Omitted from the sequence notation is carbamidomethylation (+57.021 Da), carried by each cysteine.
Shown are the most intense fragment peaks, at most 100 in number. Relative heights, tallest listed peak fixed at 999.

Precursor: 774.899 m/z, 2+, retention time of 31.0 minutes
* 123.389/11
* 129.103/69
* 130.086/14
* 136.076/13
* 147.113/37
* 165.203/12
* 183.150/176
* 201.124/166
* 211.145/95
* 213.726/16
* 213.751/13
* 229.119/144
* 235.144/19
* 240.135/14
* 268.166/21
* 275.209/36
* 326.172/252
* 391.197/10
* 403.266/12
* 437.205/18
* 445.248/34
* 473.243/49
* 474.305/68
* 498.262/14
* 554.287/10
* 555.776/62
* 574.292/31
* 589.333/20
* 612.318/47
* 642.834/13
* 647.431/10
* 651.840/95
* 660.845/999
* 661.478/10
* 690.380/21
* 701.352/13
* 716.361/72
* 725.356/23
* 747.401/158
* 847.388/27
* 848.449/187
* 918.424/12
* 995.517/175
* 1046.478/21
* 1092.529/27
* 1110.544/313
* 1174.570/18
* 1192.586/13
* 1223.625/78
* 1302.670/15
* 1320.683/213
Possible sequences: {"VEPLDFTGTDAQKK": "very high"}
Molecular formula: C68H109N17O24
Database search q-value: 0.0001
Species: Danio rerio
Precursor neutral mass: 1547.783 Da
Order taken from the database: V1-E2
Peak annotations: 660.845 [y(12)(2+)], 1110.544 [y(10)], 326.172 [b(3)], 1320.683 [y(12)], 848.449 [y(8)], 183.150 [int(PL-CO)], 995.517 [y(9)], 201.124 [a(2)], 747.401 [y(7)], 229.119 [b(2)], 651.840 [y(12)-H2O(2+)], 211.145 [int(PL)], 1223.625 [y(11)], 716.361 [y(13)-H2O(2+)], 129.103 [y(1)-H2O], 474.305 [y(4)], 555.776 [y(10)(2+)], 473.243 [int(PLDF)], 612.318 [y(11)(2+)], 147.113 [y(1)], 275.209 [y(2)], 574.292 [int(PLDFT)], 1092.529 [y(10)-H2O], 690.380 [y(6)], 589.333 [y(5)], 1302.670 [y(12)-H2O], 130.086 [y(1)-NH3], 498.262 [y(9)(2+)], 701.352 [b(6)], 403.266 [y(3)], 554.287 [b(5)]

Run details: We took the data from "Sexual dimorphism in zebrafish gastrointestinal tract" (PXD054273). The sample was obtained from Danio rerio. Conditions of this sample: material: gastrointestinal tract. Peptides were generated by digestion with trypsin. Recorded with HCD fragmentation (instrument: Q Exactive HF).